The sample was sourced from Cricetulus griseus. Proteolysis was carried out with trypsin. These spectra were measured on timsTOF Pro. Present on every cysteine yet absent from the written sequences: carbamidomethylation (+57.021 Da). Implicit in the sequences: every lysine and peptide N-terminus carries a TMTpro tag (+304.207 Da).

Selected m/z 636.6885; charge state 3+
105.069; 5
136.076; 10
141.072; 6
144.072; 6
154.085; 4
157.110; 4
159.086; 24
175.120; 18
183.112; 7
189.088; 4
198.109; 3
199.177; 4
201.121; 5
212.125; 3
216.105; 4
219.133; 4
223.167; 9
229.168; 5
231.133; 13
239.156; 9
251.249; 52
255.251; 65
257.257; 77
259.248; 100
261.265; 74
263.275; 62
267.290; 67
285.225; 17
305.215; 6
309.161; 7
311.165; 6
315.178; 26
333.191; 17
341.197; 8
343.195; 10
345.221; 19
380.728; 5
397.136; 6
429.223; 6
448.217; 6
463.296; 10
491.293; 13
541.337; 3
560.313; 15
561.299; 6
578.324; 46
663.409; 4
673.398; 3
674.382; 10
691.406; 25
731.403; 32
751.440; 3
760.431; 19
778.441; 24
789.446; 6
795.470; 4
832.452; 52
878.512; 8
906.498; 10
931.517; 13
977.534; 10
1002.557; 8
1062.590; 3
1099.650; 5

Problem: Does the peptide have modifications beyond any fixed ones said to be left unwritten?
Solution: Nope.

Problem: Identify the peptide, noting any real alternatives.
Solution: WSLSQAVTGLIDTGR
Chance of being right: 99%

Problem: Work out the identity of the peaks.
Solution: 175.120 [y1+]; 333.191 [y3+]; 448.217 [y4+]; 561.299 [y5+]; 674.382 [y6+]; 731.403 [y7+]; 832.452 [y8+]; 931.517 [y9+]; 1002.557 [y10+]; 491.293 [b1+]; 578.324 [b2+]; 691.406 [b3+]; 778.441 [b4+]; 906.498 [b5+]; 977.534 [b6+]; 157.110 [y1-H2O+]; 315.178 [y3-H2O+]; 560.313 [b2-H2O+]; 673.398 [b3-H2O+]; 760.431 [b4-H2O+]; 463.296 [a1+]; 663.409 [a3+]; 305.215 [whole tag]

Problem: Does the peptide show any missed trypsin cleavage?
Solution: No, none.